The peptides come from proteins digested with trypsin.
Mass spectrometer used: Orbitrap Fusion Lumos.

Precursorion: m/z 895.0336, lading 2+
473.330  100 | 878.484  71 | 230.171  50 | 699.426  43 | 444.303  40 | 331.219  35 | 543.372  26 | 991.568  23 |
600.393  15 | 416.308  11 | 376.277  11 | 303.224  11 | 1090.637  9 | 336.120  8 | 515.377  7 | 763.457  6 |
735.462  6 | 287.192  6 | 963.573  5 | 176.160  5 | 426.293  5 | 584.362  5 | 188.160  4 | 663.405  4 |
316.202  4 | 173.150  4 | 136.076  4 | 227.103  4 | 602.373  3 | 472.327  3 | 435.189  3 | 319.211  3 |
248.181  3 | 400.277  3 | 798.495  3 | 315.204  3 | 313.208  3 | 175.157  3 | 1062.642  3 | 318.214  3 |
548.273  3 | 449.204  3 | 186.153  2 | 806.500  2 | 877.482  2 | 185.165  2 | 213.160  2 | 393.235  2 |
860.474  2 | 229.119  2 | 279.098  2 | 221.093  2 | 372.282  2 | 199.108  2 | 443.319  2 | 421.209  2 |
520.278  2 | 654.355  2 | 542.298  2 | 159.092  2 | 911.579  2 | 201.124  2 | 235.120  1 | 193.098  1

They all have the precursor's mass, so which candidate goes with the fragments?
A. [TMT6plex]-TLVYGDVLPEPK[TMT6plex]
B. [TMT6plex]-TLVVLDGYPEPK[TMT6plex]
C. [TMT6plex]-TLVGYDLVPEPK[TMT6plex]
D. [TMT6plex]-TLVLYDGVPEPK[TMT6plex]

Answer: C ([TMT6plex]-TLVGYDLVPEPK[TMT6plex]). Matching the b and y ions to the spectrum gives 11 for A, 8 for B, 14 for C and 10 for D.

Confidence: 99%
Marked peaks:
- 376.277: y1
- 473.330: y2
- 602.373: y3
- 699.426: y4
- 798.495: y5
- 911.579: y6
- 331.219: b1
- 444.303: b2
- 543.372: b3
- 600.393: b4
- 763.457: b5
- 878.484: b6
- 991.568: b7
- 1090.637: b8
- 584.362: y3-H2O
- 426.293: b2-H2O
- 860.474: b6-H2O
- 303.224: a1
- 416.308: a2
- 515.377: a3
- 735.462: a5
- 963.573: a7
- 1062.642: a8
- 185.165: internal LV-CO
- 193.098: internal GY-CO
- 199.108: internal PE-CO
- 201.124: internal DL-CO
- 213.160: internal LV
- 221.093: internal GY
- 227.103: internal PE
- 229.119: internal DL
- 279.098: internal YD
- 336.120: internal GYD
- 435.189: internal VGYD
- 449.204: internal GYDL
- 136.076: imm(Y)
- 230.171: whole tag